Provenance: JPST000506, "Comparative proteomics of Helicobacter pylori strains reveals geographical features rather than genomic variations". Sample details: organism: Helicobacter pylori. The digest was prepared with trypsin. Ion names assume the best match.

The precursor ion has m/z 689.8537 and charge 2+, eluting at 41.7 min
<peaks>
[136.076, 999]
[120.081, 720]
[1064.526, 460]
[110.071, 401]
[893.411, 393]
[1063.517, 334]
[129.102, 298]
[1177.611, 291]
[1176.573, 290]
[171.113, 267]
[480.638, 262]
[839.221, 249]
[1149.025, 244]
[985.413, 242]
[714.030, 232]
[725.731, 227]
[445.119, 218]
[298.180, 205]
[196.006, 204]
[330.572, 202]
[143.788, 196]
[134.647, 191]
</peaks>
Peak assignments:
- 120.08: Imm-F
- 136.08: Imm-Y
- 171.11: internal IG
- 298.18: b3-18
- 893.41: y7
- 1063.52: y9
- 1176.57: y10
First choice: TTIGLSSFFYSR 0.90
Modified residues: none
Chemical formula: C64H95N15O19
Theoretical neutral mass: 1377.6929 Da
Backbone bonds with an ion: 3 of 11
Measured neutral mass: 1377.693 Da
Order taken from the database: G4-L5, S6-R12